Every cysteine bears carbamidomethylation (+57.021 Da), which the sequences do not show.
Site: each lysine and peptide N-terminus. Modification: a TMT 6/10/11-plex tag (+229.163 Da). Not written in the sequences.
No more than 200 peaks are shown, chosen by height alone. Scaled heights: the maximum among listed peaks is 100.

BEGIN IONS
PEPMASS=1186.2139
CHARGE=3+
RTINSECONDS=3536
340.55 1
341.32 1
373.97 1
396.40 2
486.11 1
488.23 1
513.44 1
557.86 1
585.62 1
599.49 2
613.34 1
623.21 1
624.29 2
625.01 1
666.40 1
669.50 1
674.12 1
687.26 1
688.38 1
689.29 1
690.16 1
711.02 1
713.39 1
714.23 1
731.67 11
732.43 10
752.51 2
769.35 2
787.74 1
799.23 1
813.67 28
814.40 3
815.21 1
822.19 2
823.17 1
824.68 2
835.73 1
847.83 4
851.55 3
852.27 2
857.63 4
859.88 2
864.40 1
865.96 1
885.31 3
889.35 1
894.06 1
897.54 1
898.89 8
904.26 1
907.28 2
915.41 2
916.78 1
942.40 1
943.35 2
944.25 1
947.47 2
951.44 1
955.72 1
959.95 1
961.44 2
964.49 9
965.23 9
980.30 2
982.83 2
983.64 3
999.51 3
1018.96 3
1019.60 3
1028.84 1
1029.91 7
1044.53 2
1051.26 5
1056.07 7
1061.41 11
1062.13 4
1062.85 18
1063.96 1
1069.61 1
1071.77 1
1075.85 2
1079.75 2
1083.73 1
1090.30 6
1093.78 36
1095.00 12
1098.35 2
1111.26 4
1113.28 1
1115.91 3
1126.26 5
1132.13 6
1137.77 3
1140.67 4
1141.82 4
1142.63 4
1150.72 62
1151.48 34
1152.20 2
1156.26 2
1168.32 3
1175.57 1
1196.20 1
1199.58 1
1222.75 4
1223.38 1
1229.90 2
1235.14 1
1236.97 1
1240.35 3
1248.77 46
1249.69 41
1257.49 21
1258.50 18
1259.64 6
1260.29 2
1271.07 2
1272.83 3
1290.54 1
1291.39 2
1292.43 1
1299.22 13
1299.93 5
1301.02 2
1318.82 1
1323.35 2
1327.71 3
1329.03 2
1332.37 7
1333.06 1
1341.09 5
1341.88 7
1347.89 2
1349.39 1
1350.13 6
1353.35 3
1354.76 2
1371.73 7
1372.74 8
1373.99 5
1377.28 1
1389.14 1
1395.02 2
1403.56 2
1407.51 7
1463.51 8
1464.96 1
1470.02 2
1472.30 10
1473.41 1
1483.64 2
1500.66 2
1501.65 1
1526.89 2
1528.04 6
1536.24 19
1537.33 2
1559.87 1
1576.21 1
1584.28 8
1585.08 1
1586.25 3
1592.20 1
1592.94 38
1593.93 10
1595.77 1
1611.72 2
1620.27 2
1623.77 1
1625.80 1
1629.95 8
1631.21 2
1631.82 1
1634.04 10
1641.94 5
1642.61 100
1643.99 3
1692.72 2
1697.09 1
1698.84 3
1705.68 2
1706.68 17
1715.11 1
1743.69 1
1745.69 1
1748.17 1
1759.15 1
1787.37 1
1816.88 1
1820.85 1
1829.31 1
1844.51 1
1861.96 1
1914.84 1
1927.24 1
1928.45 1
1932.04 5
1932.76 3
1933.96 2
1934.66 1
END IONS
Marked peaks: 1061.41 [y9] | 1257.49 [y11] | 1371.73 [y12] | 1629.95 [y14] | 1932.04 [y17] | 752.51 [b5] | 851.55 [b6] | 731.67 [b11^2] | 813.67 [b12^2] | 1093.78 [b17^2] | 1150.72 [b18^2] | 1248.77 [b20^2] | 1299.22 [b21^2] | 1641.94 [b27^2] | 964.49 [b15^2 or b7-H2O] | 1258.50 [y11 M+1]
Suggested sequence: GSSYQVMDHLDYSTNEENPVTTDEQIVQQ
Conf.: very high
Formula: C147[13C]4H231N38[15N]O58S
Precursor mass error: +1.4 ppm
Intensity explained: 29%
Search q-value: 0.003
Protein: Signal peptide peptidase-like 2A (Sppl2a, Q9JJF9)
Residues whose order the peaks leave open: G1-Q5, M7-D11, S13-N15, P19-V20, T22-V27

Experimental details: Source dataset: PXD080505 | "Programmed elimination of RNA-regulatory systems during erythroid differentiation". The study's record names Homo sapiens and Mus musculus. Sample details: material: sorted blood reticulocytes; method: TMT multiplexed, SPS-MS3 with FAIMS; fraction: BPRP fraction 05. Cleaved with trypsin. For these spectra the fragmentation method was CID. Fragment tolerance: 0.5 m/z.